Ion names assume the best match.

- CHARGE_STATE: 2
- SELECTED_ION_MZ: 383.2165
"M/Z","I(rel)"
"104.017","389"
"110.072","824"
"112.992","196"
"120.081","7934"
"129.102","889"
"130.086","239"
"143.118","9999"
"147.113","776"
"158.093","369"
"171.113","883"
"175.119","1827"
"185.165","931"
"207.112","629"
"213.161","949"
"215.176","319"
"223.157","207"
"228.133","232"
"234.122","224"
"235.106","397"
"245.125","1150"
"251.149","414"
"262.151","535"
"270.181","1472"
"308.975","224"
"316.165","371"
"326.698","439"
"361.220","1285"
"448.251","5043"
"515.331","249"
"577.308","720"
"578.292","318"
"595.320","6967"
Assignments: y1 +R 175.119, y2 +S 262.151, y3 +V 361.220, y4 +S 448.251, y5 +F 595.320, b2 +GI 171.113, y1-NH3 158.093, y2-NH3 245.125, y5-H2O 577.308, y5-NH3 578.292, a2 143.118, internal FS-CO 207.112, internal FS 235.106, imm F 120.081
Possible peptides:
1) GIFSVSR	0.99
Modified residues: none
Monoisotopic mass: 764.4181 Da
Precursor mass error: +0.5 ppm
Protein: Uncharacterized protein YozO (yozO, O31847)
Protein positions: 2-8
Protein's organism: Bacillus subtilis
Precursor neutral mass: 764.418 Da
Residues the ladder does not order: G1-I2

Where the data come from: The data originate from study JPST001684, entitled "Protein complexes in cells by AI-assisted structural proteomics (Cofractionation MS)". The specimen is from Bacillus subtilis subsp. subtilis str. 168. Sample details: strain: 168. Proteolytic enzyme: trypsin. What were the spectra measured on? Q Exactive.